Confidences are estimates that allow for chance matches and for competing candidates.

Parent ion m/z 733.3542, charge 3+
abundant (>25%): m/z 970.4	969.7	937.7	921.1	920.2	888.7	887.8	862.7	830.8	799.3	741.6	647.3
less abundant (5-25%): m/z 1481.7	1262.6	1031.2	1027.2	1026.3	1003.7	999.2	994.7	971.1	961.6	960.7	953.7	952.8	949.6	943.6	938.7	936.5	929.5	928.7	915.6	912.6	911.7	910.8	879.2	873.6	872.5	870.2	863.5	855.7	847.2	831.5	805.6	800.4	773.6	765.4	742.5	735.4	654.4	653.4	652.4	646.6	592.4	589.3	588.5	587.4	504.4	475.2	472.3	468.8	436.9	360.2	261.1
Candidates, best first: {"M(ox)LVDNKPFTEAHFNLMM(ox)K": "likely", "M(ox)LVDNKPFTEAHFNLM(ox)MK": "long shot"}
Protein match: Uncharacterized protein (B9G79_15205, A0A1Z3NBF5)
Taxon: Bdellovibrio bacteriovorus
Neutral mass: 2197.041 Da
Annotated peaks for the leading candidate: b(2) (261.1), b(3) (360.2), y(7)^2+ (468.8), b(4) (475.2), y(8)^2+ (504.4), b(10)-18^2+ (587.4), y(5) (652.4), y(5) isotope (653.4), y(12)^2+ (741.6), y(6) (799.3), y(6) isotope (800.4), y(13)^2+ (805.6), b(14)^2+ (830.8), y(14)^2+ (862.7), b(15)^2+ (887.8), y(15)^2+ (920.2), y(7) (936.5), b(16)^2+ (952.8), y(16)^2+ (969.7), y(17)^2+ or b(17)^2+ (1026.3), b(11) (1262.6), y(12) (1481.7)

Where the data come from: Sample details: organism: Bdellovibrio bacteriovorus; material: cells; extract: sucrose gradient top fraction (soluble cytosolic proteins); method: LTQ Orbitrap Velos, CID, 120 min stepped gradient. Digest: trypsin. Fragmentation: CID. Fragment masses are of low resolution, good to about 0.5 m/z.